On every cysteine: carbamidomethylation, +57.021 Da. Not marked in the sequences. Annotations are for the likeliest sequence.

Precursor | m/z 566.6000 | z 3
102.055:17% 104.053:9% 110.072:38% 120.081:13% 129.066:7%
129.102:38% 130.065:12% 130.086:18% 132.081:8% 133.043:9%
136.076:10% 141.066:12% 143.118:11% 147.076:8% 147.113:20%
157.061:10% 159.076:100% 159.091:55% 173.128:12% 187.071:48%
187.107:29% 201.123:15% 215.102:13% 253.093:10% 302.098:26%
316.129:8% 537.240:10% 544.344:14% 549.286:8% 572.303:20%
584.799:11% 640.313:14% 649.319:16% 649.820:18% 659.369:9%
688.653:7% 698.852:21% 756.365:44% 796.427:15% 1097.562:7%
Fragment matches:
147.113: y1
544.344: y5
659.369: y6
796.427: y7
584.799: y9++
649.319: y10++
698.852: y11++
756.365: y12++
187.071: b2
302.098: b3
129.102: y1-H2O
130.086: y1-NH3
640.313: y10-H2O++
159.076: a2
187.107: int DV-CO
215.102: int DV
253.093: int HD
316.129: int EW
102.055: E immonium
110.072: H immonium
159.091: W immonium
649.820: y10++ 13C
Match: DADVEWWHDGVQIK
Estimated confidence: almost certain, 99%
Runners-up: -
Mods: none; Chemical formula: C77H108N20O24; Theoretical neutral mass: 1696.7845 Da; Mass error: -3.7 ppm; Intensity explained: 76%; Protein match: non-specific serine/threonine protein kinase (bma-unc-22, A0A0K0JSP5); Residues: 938-951

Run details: Source organism: Brugia malayi. Sample conditions: material: whole worms; time: adult male; treatment: PNGase F deglycosylation in 18O water; extract: total tryptic peptides (no enrichment). Cleaved with trypsin. Which instrument? Q Exactive.